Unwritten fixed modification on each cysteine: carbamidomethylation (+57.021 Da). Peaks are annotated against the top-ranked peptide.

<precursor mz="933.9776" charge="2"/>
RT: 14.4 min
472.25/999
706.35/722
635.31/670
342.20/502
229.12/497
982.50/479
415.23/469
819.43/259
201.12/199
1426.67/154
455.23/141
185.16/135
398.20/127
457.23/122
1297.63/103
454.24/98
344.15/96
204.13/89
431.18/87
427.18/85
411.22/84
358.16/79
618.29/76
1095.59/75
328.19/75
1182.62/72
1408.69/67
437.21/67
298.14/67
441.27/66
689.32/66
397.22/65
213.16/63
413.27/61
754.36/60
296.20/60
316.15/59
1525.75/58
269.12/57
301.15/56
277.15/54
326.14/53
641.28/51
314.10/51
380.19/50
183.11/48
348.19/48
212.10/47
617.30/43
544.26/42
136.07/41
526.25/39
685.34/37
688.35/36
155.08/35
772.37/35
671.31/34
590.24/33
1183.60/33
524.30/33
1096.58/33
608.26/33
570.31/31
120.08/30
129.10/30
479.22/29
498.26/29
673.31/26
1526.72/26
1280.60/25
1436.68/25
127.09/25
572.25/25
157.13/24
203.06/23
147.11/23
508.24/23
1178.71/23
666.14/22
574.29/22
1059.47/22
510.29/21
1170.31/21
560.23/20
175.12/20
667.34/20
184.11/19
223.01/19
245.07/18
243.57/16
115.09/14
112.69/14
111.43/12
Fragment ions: {"y1": 147.11, "y2": 204.13, "y4": 415.23, "y5": 472.25, "y6": 635.31, "y7": 706.35, "y8": 819.43, "y9": 982.50, "y10": 1095.59, "y11": 1182.62, "y12": 1297.63, "y13": 1426.67, "y14": 1525.75, "b2": 229.12, "b3": 342.20, "b4": 441.27, "b5": 570.31, "b6": 685.34, "b7": 772.37, "y1-H2O": 129.10, "y3-NH3": 301.15, "y4-H2O": 397.22, "y4-NH3": 398.20, "y5-NH3": 455.23, "y6-NH3": 618.29, "y7-NH3": 689.32, "y12-NH3": 1280.60, "b7-H2O": 754.36, "a2": 201.12, "a4": 413.27, "internal-GP-CO": 127.09, "internal-GP": 155.08, "internal-PN-CO": 184.11, "internal-IV-CO": 185.16, "internal-DS": 203.06, "internal-PN": 212.10, "internal-IV": 213.16, "internal-GPN": 269.12, "internal-IY": 277.15, "internal-DSI-H2O": 298.14, "internal-DSI": 316.15, "internal-GPNG": 326.14, "internal-DIV": 328.19, "internal-VED": 344.15, "internal-YIA": 348.19, "internal-VEDS": 431.18, "internal-DIVE": 457.23, "internal-DSIY": 479.22, "immonium Y": 136.07}
Putative peptide: LDIVEDSIYIAYGPNGK
Confidence in the match: 99%
Modifications: none
Molecular formula: C85H131N19O28
Mass error: -0.2 ppm
Explained intensity: 82%
Bond coverage: 14 of 16
Order not shown by the fragments: L1-D2, P14-N15

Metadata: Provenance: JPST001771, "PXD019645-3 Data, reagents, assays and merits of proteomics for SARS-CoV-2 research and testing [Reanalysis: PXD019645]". Conditions of this sample: material: cells. Proteins were digested with trypsin. Data were collected on Orbitrap Fusion Lumos.